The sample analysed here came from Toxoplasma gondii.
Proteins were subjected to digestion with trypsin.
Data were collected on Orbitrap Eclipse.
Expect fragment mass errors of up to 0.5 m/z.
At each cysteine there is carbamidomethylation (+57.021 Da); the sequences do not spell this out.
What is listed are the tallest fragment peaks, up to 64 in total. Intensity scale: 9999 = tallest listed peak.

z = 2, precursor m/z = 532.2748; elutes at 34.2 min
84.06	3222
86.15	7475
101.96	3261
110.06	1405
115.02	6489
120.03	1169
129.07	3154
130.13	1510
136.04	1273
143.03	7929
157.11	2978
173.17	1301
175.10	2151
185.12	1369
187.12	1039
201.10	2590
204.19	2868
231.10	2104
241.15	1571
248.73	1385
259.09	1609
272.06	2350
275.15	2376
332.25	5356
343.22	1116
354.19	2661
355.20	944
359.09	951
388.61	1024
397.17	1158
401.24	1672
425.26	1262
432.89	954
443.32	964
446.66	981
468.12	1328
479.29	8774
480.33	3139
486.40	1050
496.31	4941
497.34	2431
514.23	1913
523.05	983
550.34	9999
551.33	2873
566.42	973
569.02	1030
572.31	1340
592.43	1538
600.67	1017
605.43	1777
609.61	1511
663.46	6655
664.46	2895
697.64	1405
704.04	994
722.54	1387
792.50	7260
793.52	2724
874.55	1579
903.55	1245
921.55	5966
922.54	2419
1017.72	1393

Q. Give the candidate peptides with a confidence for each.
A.
1. AAEELAFGAGK 99%

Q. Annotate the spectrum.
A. 550.34 y6+, 479.29 y5+, 143.03 b2+, 86.15 immonium L/I, 792.50 y8+, 663.46 y7+, 115.02 a2+, 921.55 y9+, 332.25 y4+, 496.31 b5-H2O+, 129.07 y1-H2O+, 480.33 y5+ 13C, 664.46 y7+ 13C, 551.33 y6+ 13C, 204.19 y2+, 793.52 y8+ 13C, 922.54 y9+ 13C, 275.15 y3+, 272.06 b3+, 514.23 b5+, 401.24 b4+, 120.03 immonium F, 187.12 y2-NH3+